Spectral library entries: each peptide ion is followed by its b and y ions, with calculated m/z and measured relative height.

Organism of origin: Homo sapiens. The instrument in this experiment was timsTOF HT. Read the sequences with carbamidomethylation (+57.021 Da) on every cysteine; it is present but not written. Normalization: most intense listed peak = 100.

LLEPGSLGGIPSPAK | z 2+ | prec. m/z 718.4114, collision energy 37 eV
227.175; 89 [b2]
315.203; 37 [y3]
356.218; 49 [b3]
499.287; 23 [y5]
510.292; 46 [b5]
612.372; 39 [y6]
669.393; 32 [y7]
710.408; 23 [b7]
726.414; 47 [y8]
839.499; 100 [y9]
926.531; 77 [y10]
937.535; 22 [b10]
983.552; 50 [y11]
1080.605; 31 [y12]
1209.647; 15 [y13]

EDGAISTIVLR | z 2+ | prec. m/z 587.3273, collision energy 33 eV
373.135; 90 [b4]
601.403; 73 [y5]
688.435; 60 [y6]
801.519; 100 [y7]
929.578; 90 [y9]

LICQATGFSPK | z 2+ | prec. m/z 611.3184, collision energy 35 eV
244.166; 40 [y2]
331.198; 38 [y3]
387.206; 36 [b3]
515.265; 13 [b4]
535.287; 21 [y5]
636.335; 62 [y6]
687.349; 28 [b6]
707.372; 100 [y7]
835.431; 30 [y8]
995.461; 60 [y9]
1108.546; 24 [y10]

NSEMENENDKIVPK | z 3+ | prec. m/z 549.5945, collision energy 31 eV
331.125; 30 [b3]
343.234; 25 [y3]
471.766; 49 [y8^2]
528.788; 100 [y9^2]
593.309; 89 [y10^2]
658.829; 49 [y11^2]
723.351; 50 [y12^2]
766.867; 39 [y13^2]
813.483; 53 [y7]
942.525; 21 [y8]

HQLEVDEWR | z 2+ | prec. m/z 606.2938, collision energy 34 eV
266.125; 100 [b2]
361.198; 46 [y2]
490.241; 49 [y3]
508.251; 37 [b4]
605.268; 58 [y4]
704.336; 51 [y5]
722.347; 25 [b6]
833.379; 21 [y6]
946.463; 16 [y7]
1074.521; 42 [y8]

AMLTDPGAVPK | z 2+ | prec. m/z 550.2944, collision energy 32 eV
244.166; 100 [y2]
343.234; 33 [y3]
414.271; 44 [y4]
532.244; 23 [b5]
568.345; 69 [y6]
683.372; 40 [y7]
686.318; 66 [b7]
784.420; 30 [y8]
856.423; 40 [b9]
897.504; 51 [y9]
1028.545; 21 [y10]

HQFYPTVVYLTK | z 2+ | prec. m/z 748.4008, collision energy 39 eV
248.160; 98 [y2]
266.125; 81 [b2]
361.245; 73 [y3]
413.193; 94 [b3]
524.308; 34 [y4]
576.257; 28 [b4]
722.445; 62 [y6]
774.357; 65 [b6]
823.492; 58 [y7]
873.425; 100 [b7]
920.545; 71 [y8]
972.494; 29 [b8]
1083.609; 36 [y9]
1135.557; 64 [b9]
1230.677; 52 [y10]

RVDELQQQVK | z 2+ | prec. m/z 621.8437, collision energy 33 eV
371.204; 100 [b3]
613.330; 55 [b5]
630.357; 58 [y5]
741.389; 49 [b6]
869.448; 40 [b7]
1096.575; 34 [b9]

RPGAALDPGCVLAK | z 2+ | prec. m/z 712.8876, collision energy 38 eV
218.150; 82 [y2]
254.161; 94 [b2]
331.234; 69 [y3]
430.302; 32 [y4]
566.341; 70 [b6]
681.368; 100 [b7]
744.407; 26 [y7]
835.442; 41 [b9]
995.473; 66 [b10]
1094.541; 17 [b11]
1171.614; 33 [y12]
1207.625; 30 [b12]
1268.667; 39 [y13]

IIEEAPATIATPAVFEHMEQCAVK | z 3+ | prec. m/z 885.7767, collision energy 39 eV
356.218; 39 [b3]
477.249; 42 [y4]
485.261; 61 [b4]
556.298; 94 [b5]
653.350; 33 [b6]
773.363; 45 [y13^2]
823.887; 84 [y14^2]
859.405; 100 [y15^2]
915.948; 72 [y16^2]
966.471; 52 [y17^2]
1001.990; 82 [y18^2]
1002.450; 43 [y8]
1050.516; 71 [y19^2]
1086.035; 27 [y20^2]
1131.492; 19 [y9]
1150.556; 69 [y21^2]
1215.077; 55 [y22^2]

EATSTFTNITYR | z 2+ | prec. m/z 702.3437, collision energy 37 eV
302.135; 45 [b3]
338.182; 39 [y2]
389.167; 63 [b4]
439.230; 41 [y3]
552.314; 41 [y4]
666.357; 80 [y5]
767.405; 100 [y6]
914.473; 99 [y7]
1015.521; 31 [y8]
1066.505; 53 [b10]
1102.553; 47 [y9]
1203.600; 29 [y10]

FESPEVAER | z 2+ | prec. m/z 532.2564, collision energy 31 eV
277.118; 43 [b2]
375.199; 87 [y3]
474.267; 49 [y4]
603.310; 53 [y5]
700.362; 100 [y6]
787.394; 42 [y7]
916.437; 55 [y8]

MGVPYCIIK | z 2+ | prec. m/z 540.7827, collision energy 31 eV
288.138; 100 [b3]
533.312; 79 [y4]
696.375; 36 [y5]
793.428; 49 [y6]
821.368; 57 [b7]
934.453; 61 [b8]
949.518; 100 [y8]

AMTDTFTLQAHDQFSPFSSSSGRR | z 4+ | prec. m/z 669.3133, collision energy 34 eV
490.749; 48 [y9^2]
562.306; 52 [y5]
671.829; 59 [y12^2]
729.342; 68 [y13^2]
797.871; 77 [y14^2]
833.390; 89 [y15^2]
897.419; 100 [y16^2]
953.961; 30 [y17^2]
980.491; 31 [y9]
1004.485; 36 [y18^2]
1078.019; 66 [y19^2]
1236.581; 19 [y22^2]